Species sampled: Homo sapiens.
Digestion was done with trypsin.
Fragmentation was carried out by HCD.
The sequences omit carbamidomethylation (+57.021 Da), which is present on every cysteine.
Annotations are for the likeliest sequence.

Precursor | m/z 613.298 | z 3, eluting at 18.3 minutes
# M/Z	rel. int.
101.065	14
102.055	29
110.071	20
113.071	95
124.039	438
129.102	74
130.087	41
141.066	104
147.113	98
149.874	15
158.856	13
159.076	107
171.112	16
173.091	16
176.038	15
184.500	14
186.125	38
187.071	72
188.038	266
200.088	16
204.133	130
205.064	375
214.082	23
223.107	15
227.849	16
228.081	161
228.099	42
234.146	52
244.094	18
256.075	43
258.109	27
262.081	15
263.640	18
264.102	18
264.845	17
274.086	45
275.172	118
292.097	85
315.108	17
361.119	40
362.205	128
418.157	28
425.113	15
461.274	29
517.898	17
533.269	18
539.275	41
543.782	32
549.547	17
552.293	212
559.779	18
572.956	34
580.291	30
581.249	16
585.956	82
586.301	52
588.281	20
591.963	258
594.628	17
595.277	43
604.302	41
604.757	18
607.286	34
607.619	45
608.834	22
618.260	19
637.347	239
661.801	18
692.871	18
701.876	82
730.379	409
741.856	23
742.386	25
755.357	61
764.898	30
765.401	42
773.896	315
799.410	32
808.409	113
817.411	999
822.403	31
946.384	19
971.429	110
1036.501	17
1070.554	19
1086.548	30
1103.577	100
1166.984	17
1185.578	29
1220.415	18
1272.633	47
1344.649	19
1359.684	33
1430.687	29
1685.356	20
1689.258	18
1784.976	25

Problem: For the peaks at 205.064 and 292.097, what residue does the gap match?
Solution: Measured gap 87.033 versus residue mass 87.032: a match to serine (S).

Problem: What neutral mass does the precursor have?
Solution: 1836.872 Da, where the mass equals 3 times (m/z − 1.00728).

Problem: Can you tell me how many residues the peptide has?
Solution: It contains 19 residues.

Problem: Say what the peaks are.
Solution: y1 +K = 147.113, y2 +G = 204.133, y3 +A = 275.172, y4 +S = 362.205, y5 +V = 461.274, y11 = 1103.577, y11^2 = 552.293, y12^2 +L = 608.834, y13^2 +G = 637.347, y14^2 +E = 701.876, y15^2 +G = 730.379, y16^2 +S = 773.896, y17^2 +S = 817.411, b2 +GM[Oxidation] = 205.064, b3 +S = 292.097, y1-H2O = 129.102, y1-NH3 = 130.087, y2-H2O = 186.125, y4-NH3^2 = 173.091, y11-NH3 = 1086.548, y11-NH3^2 = 543.782, y14-H2O^2 = 692.871, y16-H2O^2 = 764.898, y17-H2O^2 = 808.409, b2-CH4SO = 141.066, b3-CH4SO = 228.099, b3-H2O = 274.086, b4-H2O = 361.119, a3 = 264.102, parent-CH4SO^3 = 591.963, parent-H2O^3 = 607.286, parent-NH3^3 = 607.619, internal SA = 159.076, internal GL = 171.112, internal GE = 187.071, internal GEG = 244.094, E immonium = 102.055, y16-H2O^2 isotope = 765.401

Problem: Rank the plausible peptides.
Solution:
1. GM[Oxidation]SSGEGLPSRSSQVSAGK 99%

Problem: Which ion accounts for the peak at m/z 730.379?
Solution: The ion observed at m/z 730.379 is y15^2. It represents the last 15 residues (GEGLPSRSSQVSAGK), charge 2+.

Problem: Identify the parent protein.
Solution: Threonine aspartase 1 (TASP1, Q9H6P5), residues 6 to 24.